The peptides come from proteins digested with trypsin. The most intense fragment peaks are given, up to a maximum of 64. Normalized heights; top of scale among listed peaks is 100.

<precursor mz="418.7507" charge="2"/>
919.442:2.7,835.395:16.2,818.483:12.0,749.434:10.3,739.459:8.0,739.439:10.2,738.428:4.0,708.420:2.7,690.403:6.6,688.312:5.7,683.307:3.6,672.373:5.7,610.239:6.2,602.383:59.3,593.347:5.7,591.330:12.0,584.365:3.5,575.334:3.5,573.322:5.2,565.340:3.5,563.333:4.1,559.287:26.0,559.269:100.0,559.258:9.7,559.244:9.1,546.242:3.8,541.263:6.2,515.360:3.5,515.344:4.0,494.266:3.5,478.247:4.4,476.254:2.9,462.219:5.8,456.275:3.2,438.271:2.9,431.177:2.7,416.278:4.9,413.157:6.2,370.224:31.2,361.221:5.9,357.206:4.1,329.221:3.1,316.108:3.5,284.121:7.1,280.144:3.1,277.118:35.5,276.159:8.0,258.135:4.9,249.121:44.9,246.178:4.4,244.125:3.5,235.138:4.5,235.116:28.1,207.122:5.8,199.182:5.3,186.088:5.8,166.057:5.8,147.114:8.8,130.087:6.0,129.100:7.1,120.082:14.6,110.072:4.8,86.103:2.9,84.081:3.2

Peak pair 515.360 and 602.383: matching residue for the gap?
Observed difference: 87.023. Matching residue: serine (S). Residue mass: 87.032.

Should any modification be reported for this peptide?
No, none.

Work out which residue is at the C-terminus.
Lysine, written K.

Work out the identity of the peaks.
147.11 [y1+ +K], 246.18 [y2+ +V], 515.36 [y5+ +VGL], 602.38 [y6+ +S], 739.44 [y7+ +H], 370.22 [y7++], 235.12 [b2+ +PH], 478.25 [b5+ +SVG], 591.33 [b6+ +L], 690.40 [b7+ +V], 130.09 [y1-NH3+], 361.22 [y7-H2O++], 573.32 [b6-H2O+], 672.37 [b7-H2O+], 207.12 [a2+], 563.33 [a6+], 84.08 [immonium K-NH3], 110.07 [immonium H]

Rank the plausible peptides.
PHSVGLVK
Confidence in the match: 98%
Close rivals: none found